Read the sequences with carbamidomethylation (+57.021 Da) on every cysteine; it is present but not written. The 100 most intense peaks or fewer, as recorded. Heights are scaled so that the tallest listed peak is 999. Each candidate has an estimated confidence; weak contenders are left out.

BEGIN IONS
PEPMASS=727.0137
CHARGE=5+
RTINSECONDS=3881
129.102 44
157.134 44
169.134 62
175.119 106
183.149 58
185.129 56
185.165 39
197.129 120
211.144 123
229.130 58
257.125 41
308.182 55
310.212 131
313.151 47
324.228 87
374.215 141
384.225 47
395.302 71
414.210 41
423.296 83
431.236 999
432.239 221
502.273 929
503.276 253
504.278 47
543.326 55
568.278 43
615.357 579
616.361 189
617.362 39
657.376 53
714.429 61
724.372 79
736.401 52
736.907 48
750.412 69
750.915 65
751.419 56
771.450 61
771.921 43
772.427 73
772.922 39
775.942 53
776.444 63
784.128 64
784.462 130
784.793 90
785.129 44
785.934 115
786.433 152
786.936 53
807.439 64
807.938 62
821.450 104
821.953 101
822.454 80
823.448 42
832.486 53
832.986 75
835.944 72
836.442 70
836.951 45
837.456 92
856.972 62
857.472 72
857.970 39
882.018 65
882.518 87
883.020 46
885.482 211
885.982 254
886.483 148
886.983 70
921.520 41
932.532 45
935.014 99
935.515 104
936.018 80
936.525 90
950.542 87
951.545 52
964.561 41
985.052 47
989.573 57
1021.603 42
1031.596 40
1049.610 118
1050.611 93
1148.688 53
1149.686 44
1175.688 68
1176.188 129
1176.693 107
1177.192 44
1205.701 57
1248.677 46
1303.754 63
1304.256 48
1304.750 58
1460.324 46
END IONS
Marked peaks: y1+ = 175.119, y4+ = 374.215, y5+ = 431.236, y6+ = 502.273, y7+ = 615.357, y7++ = 308.182, y8+ = 714.429, y9+ = 771.450, y17++ = 775.942, y18++ = 832.486, y19++ = 882.018, b2+ = 197.129, b3+ = 310.212, b4+ = 423.296, b10+ = 989.573, b13++ = 657.376, b15++ = 750.412, b16++ = 785.934, b17++ = 821.450, b18++ = 856.972, b19++ = 885.482, b20++ = 935.014, b24++ = 1175.688, b24+++ = 784.128, y2-NH3+ = 229.130, y5-NH3+ = 414.210, a2+ = 169.134, a4+ = 395.302, int(IA-CO) = 157.134, int(PL-CO) = 183.149, int(IA) = 185.129, int(PL) = 211.144, int(AGGA) = 257.125, int(ASPG) = 313.151, int(PLI) = 324.228, y5+ 13C = 432.239, y6+ 13C = 503.276, y6+ 13C2 = 504.278, y7+ 13C = 616.361, y7+ 13C2 = 617.362, b15++ 13C = 750.915, b15++ 13C2 = 751.419, y17++ 13C = 776.444, b24+++ 13C = 784.462, b24+++ 13C2 = 784.793, b24+++ 13C3 = 785.129, b16++ 13C = 786.433, b16++ 13C2 = 786.936, b17++ 13C = 821.953, b17++ 13C2 = 822.454, y18++ 13C = 832.986, b18++ 13C = 857.472, b18++ 13C2 = 857.970, y19++ 13C = 882.518, y19++ 13C2 = 883.020, b19++ 13C = 885.982, b19++ 13C2 = 886.483, b19++ 13C3 = 886.983, b20++ 13C = 935.515, b20++ 13C2 = 936.018, b20++ 13C3 = 936.525, b24++ 13C = 1176.188, b24++ 13C2 = 1176.693, b24++ 13C3 = 1177.192
Ranked matches:
1) VPLIGGTITHPVQGEAAAGVVLLRPASPGTGVIAGGAAR [99%]
Formula: C161H272N48O47
Calculated monoisotopic mass: 3630.0369 Da
Precursor mass error: -1.3 ppm
Explained intensity: 80%
Cleavages seen: 21 of 38
Protein's organism: Mycobacterium tuberculosis
Observed mass: 3630.032 Da

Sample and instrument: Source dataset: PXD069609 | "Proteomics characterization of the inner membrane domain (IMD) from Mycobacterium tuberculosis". The sample material stems from Mycobacterium tuberculosis TBR27. Sample conditions: material: inner membrane domain fraction; medium: Middlebrook 7H9 with OADC. Protease for the digest: trypsin. Acquisition instrument: Q Exactive.